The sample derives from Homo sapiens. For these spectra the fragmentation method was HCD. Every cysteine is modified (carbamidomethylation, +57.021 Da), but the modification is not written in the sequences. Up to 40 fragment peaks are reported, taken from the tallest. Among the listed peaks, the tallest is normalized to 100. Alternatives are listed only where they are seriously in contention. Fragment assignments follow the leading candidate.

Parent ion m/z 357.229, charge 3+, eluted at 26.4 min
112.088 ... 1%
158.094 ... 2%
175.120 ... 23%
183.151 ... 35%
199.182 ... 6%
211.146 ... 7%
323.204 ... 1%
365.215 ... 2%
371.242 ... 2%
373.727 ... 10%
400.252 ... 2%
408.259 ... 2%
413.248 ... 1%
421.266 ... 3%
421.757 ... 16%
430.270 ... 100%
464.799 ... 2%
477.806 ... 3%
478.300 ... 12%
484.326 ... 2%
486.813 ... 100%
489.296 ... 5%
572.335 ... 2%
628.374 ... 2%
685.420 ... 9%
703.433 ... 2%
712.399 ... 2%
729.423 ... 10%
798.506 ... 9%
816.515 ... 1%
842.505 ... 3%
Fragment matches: {"175.120": "y1", "489.296": "y3", "323.204": "y4++", "373.727": "y5++", "430.270": "y6++", "486.813": "y7++", "211.146": "b2", "158.094": "y1-NH3", "628.374": "y4-NH3", "729.423": "y5-NH3", "365.215": "y5-NH3++", "842.505": "y6-NH3", "421.266": "y6-H2O++", "421.757": "y6-NH3++", "477.806": "y7-H2O++", "478.300": "y7-NH3++", "183.151": "a2", "371.242": "int(ITR)", "484.326": "int(IITR)", "572.335": "int(TRWK)", "112.088": "imm R-NH3"}
Putative peptide: PIITRWKR
Estimated confidence: 99%
Formula: C50H84N16O10; Share of listed intensity explained: 90%; Backbone bonds with an ion: 6 of 7; Taxon: Homo sapiens; Order taken from the database: W6-K7